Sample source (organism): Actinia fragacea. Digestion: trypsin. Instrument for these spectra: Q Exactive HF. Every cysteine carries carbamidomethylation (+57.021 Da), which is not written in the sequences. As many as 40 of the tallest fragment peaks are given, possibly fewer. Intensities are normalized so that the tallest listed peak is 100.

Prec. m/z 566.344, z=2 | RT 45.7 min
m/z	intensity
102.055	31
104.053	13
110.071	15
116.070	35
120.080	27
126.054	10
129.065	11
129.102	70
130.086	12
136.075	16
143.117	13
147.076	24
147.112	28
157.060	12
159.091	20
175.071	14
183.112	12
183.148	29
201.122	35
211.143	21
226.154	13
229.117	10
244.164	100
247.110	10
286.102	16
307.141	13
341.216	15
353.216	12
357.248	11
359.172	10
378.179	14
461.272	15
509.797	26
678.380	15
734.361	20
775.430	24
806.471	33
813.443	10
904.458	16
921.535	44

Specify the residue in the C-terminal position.
P, proline.

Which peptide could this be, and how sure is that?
{"IPPPEQLLKP": 0.99}

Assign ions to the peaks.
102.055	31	immonium E
104.053	13	?
110.071	15	?
116.070	35	y1
120.080	27	?
126.054	10	?
129.065	11	?
129.102	70	?
130.086	12	?
136.075	16	?
143.117	13	?
147.076	24	?
147.112	28	?
157.060	12	?
159.091	20	?
175.071	14	?
183.112	12	?
183.148	29	a2
201.122	35	?
211.143	21	b2
226.154	13	y2-H2O
229.117	10	?
244.164	100	y2
247.110	10	?
286.102	16	?
307.141	13	?
341.216	15	?
353.216	12	?
357.248	11	y3
359.172	10	?
378.179	14	?
461.272	15	y8++
509.797	26	y9++
678.380	15	int(PPEQLL)
734.361	20	?
775.430	24	b7
806.471	33	y7-H2O
813.443	10	?
904.458	16	?
921.535	44	y8

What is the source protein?
Alanine--glyoxylate aminotransferase (LOC116300507, A0A6P8I9I0, Actinia tenebrosa), residues 12 to 21.

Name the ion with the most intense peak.
m/z 244.164 is y2: the last 2 residues (KP), charge 1+.

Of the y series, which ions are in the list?
y1, y2, y3, y8 and y9.